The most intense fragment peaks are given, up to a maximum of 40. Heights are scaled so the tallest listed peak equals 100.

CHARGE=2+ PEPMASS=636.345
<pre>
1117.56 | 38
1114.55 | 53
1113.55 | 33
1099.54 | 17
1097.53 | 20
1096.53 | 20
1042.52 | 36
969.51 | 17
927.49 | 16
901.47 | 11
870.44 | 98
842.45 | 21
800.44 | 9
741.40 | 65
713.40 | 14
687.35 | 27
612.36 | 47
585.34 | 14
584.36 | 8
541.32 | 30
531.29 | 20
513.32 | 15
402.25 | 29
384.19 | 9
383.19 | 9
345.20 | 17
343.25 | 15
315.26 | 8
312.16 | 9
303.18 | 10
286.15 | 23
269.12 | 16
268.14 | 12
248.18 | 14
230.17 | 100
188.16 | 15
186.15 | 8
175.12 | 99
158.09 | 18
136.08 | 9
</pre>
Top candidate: [+229.1629]-GVEGDLAPER
Assignment confidence: fairly confident
Lower-ranked matches: none found
Modifications: a TMT 6/10/11-plex tag on the N-terminus
Chemical formula: C51[13C]4H91N14[15N]O19
Cleavages seen: 3 of 9
Protein: Papilin (Papln, Q9EPX2)
Location: 259-268
Measured neutral mass: 1270.675 Da
Annotation: 230.17: intact tag, 175.12: y1, 687.35: b5, 286.15: y2-H2O, 158.09: y1-NH3, 585.34: y5, 800.44: b6, 384.19: y3-NH3

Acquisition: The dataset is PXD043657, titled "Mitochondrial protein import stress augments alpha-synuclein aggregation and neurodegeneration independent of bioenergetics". Sample organism: Mus musculus. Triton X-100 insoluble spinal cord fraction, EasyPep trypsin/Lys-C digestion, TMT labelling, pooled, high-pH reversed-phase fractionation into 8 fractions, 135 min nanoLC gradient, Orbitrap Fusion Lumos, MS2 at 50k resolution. Digestion protease: trypsin. These spectra were measured on Orbitrap Fusion Lumos.